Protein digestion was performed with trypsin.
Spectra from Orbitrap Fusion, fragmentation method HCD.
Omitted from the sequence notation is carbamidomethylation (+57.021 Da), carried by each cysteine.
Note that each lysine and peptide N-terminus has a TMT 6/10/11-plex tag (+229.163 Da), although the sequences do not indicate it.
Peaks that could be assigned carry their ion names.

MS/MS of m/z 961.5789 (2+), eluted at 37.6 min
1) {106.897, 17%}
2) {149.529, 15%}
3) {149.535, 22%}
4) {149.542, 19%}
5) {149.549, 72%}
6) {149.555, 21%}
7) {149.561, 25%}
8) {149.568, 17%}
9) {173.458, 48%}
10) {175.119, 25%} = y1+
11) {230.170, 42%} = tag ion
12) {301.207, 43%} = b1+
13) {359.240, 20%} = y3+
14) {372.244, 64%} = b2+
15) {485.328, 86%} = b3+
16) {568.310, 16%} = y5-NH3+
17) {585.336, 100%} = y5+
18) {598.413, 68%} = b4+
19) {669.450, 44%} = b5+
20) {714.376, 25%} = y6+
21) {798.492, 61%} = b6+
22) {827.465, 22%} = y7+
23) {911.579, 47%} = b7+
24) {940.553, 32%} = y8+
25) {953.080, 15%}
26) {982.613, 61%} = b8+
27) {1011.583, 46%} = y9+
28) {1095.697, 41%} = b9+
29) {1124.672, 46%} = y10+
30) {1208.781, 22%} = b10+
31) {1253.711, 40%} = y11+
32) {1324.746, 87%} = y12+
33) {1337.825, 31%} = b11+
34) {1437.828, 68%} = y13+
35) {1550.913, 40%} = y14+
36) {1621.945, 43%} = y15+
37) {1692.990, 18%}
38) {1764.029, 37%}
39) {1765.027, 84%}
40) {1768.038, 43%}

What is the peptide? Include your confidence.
{"AALLAELALLEPEALR": 0.99}

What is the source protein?
UDP-N-acetylhexosamine pyrophosphorylase-like protein 1 (UAP1L1, Q3KQV9), residues 32 to 47.

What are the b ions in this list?
b1, b2, b3, b4, b5, b6, b7, b8, b9, b10 and b11.